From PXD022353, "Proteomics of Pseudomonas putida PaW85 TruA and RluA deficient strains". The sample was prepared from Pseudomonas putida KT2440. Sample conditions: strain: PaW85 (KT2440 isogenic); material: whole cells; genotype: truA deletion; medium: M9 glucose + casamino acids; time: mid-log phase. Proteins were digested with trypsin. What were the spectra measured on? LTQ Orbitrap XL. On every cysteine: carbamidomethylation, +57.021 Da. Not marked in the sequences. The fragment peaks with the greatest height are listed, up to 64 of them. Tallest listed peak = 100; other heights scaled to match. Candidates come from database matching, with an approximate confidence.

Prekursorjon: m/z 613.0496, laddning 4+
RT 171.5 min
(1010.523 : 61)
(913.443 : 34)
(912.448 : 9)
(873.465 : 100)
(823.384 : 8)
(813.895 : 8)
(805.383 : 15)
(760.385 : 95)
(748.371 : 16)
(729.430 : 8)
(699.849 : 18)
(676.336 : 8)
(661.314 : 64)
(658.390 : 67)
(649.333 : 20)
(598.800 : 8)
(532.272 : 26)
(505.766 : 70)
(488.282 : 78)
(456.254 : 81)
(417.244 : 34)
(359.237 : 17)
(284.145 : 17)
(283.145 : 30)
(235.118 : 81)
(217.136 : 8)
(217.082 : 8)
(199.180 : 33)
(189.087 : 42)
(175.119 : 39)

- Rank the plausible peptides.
  STPHASLENNTTWHLVEDLER - 0.99

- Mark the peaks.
  - 175.12: y1
- 189.09: b2
- 235.12: int. PH
- 417.24: y3
- 505.77: y8²⁺
- 532.27: y4
- 598.80: y9²⁺
- 649.33: y10²⁺
- 661.31: y5
- 676.34: y17³⁺
- 699.85: y11²⁺
- 760.39: y6
- 805.38: b8-H2O
- 813.90: y13²⁺
- 823.38: b8
- 873.47: y7
- 1010.52: y8

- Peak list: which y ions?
  y1, y3, y4, y5, y6, y7, y8, y9, y10, y11, y13 and y17.

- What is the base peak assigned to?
  The peak at m/z 873.465 is assigned to y7, which represents the last 7 residues (LVEDLER), charge 1+.

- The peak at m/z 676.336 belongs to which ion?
  Ion: y17³⁺. m/z: 676.336. Corresponds to the last 17 residues (ASLENNTTWHLVEDLER), charge 3+.

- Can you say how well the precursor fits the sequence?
  +0.9 ppm, based on a calculated m/z of 613.0490.